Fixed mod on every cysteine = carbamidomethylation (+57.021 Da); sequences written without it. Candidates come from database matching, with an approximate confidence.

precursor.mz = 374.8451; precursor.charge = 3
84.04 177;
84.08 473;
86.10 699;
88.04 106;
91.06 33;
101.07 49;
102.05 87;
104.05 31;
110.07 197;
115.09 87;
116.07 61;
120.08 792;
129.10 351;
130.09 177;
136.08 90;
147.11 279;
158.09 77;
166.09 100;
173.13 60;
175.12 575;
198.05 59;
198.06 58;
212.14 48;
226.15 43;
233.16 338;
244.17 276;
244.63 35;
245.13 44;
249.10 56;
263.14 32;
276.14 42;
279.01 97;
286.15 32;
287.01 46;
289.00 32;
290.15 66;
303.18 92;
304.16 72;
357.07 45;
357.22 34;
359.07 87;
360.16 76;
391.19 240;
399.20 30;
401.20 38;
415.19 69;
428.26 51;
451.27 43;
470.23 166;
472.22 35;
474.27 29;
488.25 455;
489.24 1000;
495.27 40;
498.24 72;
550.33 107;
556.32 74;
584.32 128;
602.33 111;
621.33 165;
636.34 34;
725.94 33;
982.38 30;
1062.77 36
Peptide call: M[Oxidation]KPFDPTDR (0.99)
Chemical formula: C48H75N13O16S
Error: -3.6 ppm
Intensity explained: 35%
Bond coverage: 5 of 8
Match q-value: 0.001
Fragment annotation: Imm-K-NH3 84.08; Imm-D 88.04; Imm-M 104.05; Imm-F 120.08; y1-NH3+ 158.09; y1+ 175.12; b2-CH4SO+ 212.14; y4++ 244.63; b2+ 276.14; y2+ 290.15; PFD internal 360.16; y3+ 391.19; y7-H2O++ 415.19; y4-H2O+ 470.23; y4+ 488.25

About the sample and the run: Biological source: Schistosoma mansoni. Proteins were subjected to digestion with trypsin. Source instrument: Q Exactive HF.